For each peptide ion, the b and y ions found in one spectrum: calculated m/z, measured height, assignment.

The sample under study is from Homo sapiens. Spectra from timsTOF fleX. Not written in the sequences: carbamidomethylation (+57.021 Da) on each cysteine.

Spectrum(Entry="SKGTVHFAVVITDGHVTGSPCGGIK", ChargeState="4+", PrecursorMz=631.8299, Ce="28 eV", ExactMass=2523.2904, mz_array=[620.856, 749.870, 570.332, 305.669, 876.424, 693.328, 513.790, 799.404, 610.331, 957.991, 464.256, 379.203, 678.370, 875.468, 775.410, 884.457, 775.377, 414.722, 828.436, 927.505, 585.290, 631.323, 718.355, 848.938, 473.272, 1026.573, 975.493, 374.240, 757.399, 1139.657], intensity_array=[100, 87, 85, 82, 81, 80, 68, 63, 62, 62, 61, 60, 59, 58, 55, 55, 45, 43, 43, 41, 38, 28, 27, 26, 25, 23, 19, 18, 18, 8], assignment=["b12^2", "y15^2", "b11^2", "b6^2", "y9", "y14^2", "b10^2", "y16^2", "b6", "y19^2", "b9^2", "b7^2", "b13^2", "b17^2", "b15^2", "y18^2", "y8", "b8^2", "b8", "b9", "y12^2", "y6", "y7", "y17^2", "b5", "b10", "y10", "y4", "b7", "b11"])

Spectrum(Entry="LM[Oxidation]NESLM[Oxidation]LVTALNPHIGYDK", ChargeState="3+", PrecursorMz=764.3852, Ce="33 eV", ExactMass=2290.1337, mz_array=[415.214, 1089.532, 1016.014, 894.472, 375.170, 614.820, 720.896, 850.956, 482.225, 1228.632, 732.367, 958.993, 664.354, 261.127, 504.212, 704.328, 964.448, 425.203, 1127.584, 1056.547, 262.140, 851.364, 829.420, 1348.685, 1327.700, 943.463], intensity_array=[100, 95, 94, 77, 76, 75, 73, 71, 67, 67, 64, 64, 60, 58, 58, 57, 57, 55, 51, 47, 46, 45, 39, 39, 35, 25], assignment=["y7^2", "y19^2", "y18^2", "y16^2", "b3", "y11^2", "y13^2", "y15^2", "y4", "y11", "y6", "y17^2", "y12^2", "b2", "b4", "b6", "b8", "y3", "y10", "y9", "y2", "b7", "y7", "b12", "y12", "y8"])

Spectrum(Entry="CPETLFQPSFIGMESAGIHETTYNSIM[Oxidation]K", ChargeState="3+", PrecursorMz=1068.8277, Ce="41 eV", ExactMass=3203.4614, mz_array=[1165.046, 748.333, 601.265, 876.392, 387.133, 1239.567], intensity_array=[100, 86, 81, 66, 56, 51], assignment=["y21^2", "b6", "b5", "b7", "b3", "y10"])

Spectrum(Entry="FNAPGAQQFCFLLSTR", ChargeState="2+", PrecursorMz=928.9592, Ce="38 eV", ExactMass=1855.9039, mz_array=[363.199, 814.384, 1299.651, 1427.710, 736.435, 896.466], intensity_array=[100, 64, 64, 57, 51, 17], assignment=["y3", "b8", "y10", "y12", "y6", "y7"])

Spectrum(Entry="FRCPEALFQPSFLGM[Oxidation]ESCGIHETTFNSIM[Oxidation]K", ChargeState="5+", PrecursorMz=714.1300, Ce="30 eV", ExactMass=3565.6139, mz_array=[740.856, 1043.966, 885.395, 797.398, 874.424, 575.279, 987.424, 381.174, 1021.492, 494.264, 667.322, 755.376, 761.340, 690.303, 1149.551], intensity_array=[100, 100, 89, 88, 75, 71, 67, 65, 46, 42, 41, 34, 31, 19, 9], assignment=["b12^2", "y18^2", "y15^2", "b13^2", "b7", "b9^2", "y17^2", "b6^2", "b8", "y4", "b11^2", "y6", "b6", "b5", "b9"])

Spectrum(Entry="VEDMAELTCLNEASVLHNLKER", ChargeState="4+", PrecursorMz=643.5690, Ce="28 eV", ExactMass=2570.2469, mz_array=[761.920, 583.836, 648.357, 548.317, 788.349, 705.378, 949.002, 909.526, 659.383, 546.223, 841.936, 398.725, 432.257, 545.341, 889.397, 796.442, 1049.042, 1049.428, 675.265, 344.145, 892.460, 1008.595, 475.186], intensity_array=[100, 97, 88, 79, 77, 72, 67, 65, 64, 54, 48, 47, 46, 44, 44, 43, 37, 36, 29, 23, 14, 11, 9], assignment=["y13^2", "y10^2", "y11^2", "y9^2", "b7", "y12^2", "y16^2", "y7", "y5", "b5", "y14^2", "y6^2", "y3", "y4", "b8", "y6", "y18^2", "b9", "b6", "b3", "y15^2", "y8", "b4"])

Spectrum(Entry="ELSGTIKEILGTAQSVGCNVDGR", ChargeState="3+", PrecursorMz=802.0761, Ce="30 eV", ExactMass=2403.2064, mz_array=[777.331, 660.802, 438.703, 717.344, 963.431, 482.219, 657.369, 542.816, 632.291, 876.399, 721.398, 621.851, 842.959, 1087.044, 581.767, 764.914, 1029.530, 720.309, 347.167, 814.449, 1081.547, 1091.490, 387.187, 971.541, 958.997, 446.236, 1528.822, 1084.625, 1313.731, 601.319, 560.279, 729.414, 360.658], intensity_array=[100, 58, 57, 57, 57, 47, 47, 46, 46, 43, 39, 38, 37, 37, 36, 32, 31, 28, 27, 26, 25, 24, 24, 23, 22, 21, 21, 19, 19, 14, 10, 10, 5], assignment=["y7", "y13^2", "y8^2", "y14^2", "y9", "y9^2", "b13^2", "b10^2", "y12^2", "y8", "b14^2", "b12^2", "b17^2", "b21^2", "y11^2", "b15^2", "b20^2", "y6", "y3", "b16^2", "y21^2", "y10", "b4", "b9", "y18^2", "y4", "b15", "b10", "b13", "b6", "y5", "b7", "y6^2"])

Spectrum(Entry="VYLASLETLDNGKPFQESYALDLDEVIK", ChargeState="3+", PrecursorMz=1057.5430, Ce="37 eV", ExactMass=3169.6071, mz_array=[1198.105, 603.335, 947.993, 1078.531, 447.260, 589.819, 1170.592, 883.946, 534.292, 831.446, 488.308, 944.530, 1091.039, 761.885, 376.223, 1178.630, 1398.203, 990.551, 1015.567, 1362.684, 716.419, 877.467, 1147.581, 1319.168, 996.999, 776.419, 1219.620, 1512.758, 1262.626, 1033.526, 359.265, 1114.050, 1342.161], intensity_array=[100, 87, 74, 70, 66, 62, 58, 57, 56, 55, 54, 54, 54, 49, 46, 44, 44, 40, 40, 37, 36, 36, 36, 33, 32, 31, 31, 31, 28, 27, 26, 24, 24], assignment=["y21^2", "y5", "y16^2", "b19^2", "b4", "y10^2", "b21^2", "y15^2", "b5", "y7", "y4", "y8", "y19^2", "y13^2", "b3", "y10", "y25^2", "b9", "y9", "y24^2", "y6", "b8", "y20^2", "y23^2", "b18^2", "b7", "b11", "b27^2", "y22^2", "y18^2", "y3", "b20^2", "b24^2"])

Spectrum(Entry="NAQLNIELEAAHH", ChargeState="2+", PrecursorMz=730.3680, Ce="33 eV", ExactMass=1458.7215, mz_array=[806.379, 427.230, 1025.526, 677.337, 541.273, 783.400, 919.463, 314.146, 896.484, 435.210, 1033.506, 1274.649, 293.136, 1146.590, 654.357, 564.253], intensity_array=[100, 90, 82, 80, 74, 70, 65, 59, 57, 55, 43, 43, 37, 37, 35, 34], assignment=["y7", "b4", "b9", "y6", "b5", "b7", "y8", "b3", "b8", "y4", "y9", "y11", "y2", "y10", "b6", "y5"])

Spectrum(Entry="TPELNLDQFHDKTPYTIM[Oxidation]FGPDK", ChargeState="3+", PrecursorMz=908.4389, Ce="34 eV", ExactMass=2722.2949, mz_array=[719.852, 328.150, 592.786, 1198.583, 770.376, 1263.104, 970.964, 924.450, 1142.041, 1028.478, 710.318, 563.282, 783.388, 668.361, 1184.566], intensity_array=[100, 88, 83, 83, 77, 76, 74, 73, 67, 59, 58, 54, 51, 44, 34], assignment=["b12^2", "b3", "y10^2", "y20^2", "b13^2", "y21^2", "y16^2", "y8", "y19^2", "y17^2", "y6", "y5", "b7", "b6", "y10"])

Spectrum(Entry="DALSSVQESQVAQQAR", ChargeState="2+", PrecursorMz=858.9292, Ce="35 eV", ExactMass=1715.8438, mz_array=[502.273, 374.215, 573.288, 573.310, 1243.639, 246.156, 701.346, 387.187, 1215.585, 887.469, 1045.480, 672.379, 1016.512, 300.155, 830.389, 1144.571, 1144.548, 1330.671, 1343.644, 917.421, 800.437, 1471.702, 1417.703], intensity_array=[100, 94, 93, 89, 86, 83, 75, 72, 72, 71, 71, 69, 69, 64, 61, 61, 40, 39, 38, 36, 32, 25, 12], assignment=["y4", "y3", "b6", "y5", "y11", "y2", "b7", "b4", "b12", "y8", "b10", "y6", "y9", "b3", "b8", "y10", "b11", "y12", "b13", "b9", "y7", "b14", "y13"])

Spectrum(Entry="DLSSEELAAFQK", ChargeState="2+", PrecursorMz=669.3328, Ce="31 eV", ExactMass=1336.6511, mz_array=[564.314, 1022.515, 422.240, 677.398, 774.352, 1109.547, 806.441, 845.389, 916.426, 935.483, 1063.494, 493.277, 532.225], intensity_array=[100, 86, 80, 63, 54, 45, 40, 36, 36, 34, 26, 22, 8], assignment=["y5", "y9", "y3", "y6", "b7", "y10", "y7", "b8", "b9", "y8", "b10", "y4", "b5"])

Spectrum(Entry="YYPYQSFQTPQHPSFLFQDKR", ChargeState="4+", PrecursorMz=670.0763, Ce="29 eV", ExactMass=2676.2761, mz_array=[750.391, 1046.024, 569.306, 587.250, 981.995, 938.479, 637.836, 546.299, 806.452, 800.915, 693.368, 327.134, 715.309, 864.944, 1137.605, 1274.664], intensity_array=[100, 90, 76, 71, 60, 57, 48, 38, 38, 37, 32, 27, 23, 23, 20, 9], assignment=["y12^2", "y17^2", "y9^2", "b4", "y16^2", "y15^2", "y10^2", "y4", "y6", "y13^2", "y5", "b2", "b5", "y14^2", "y9", "y10"])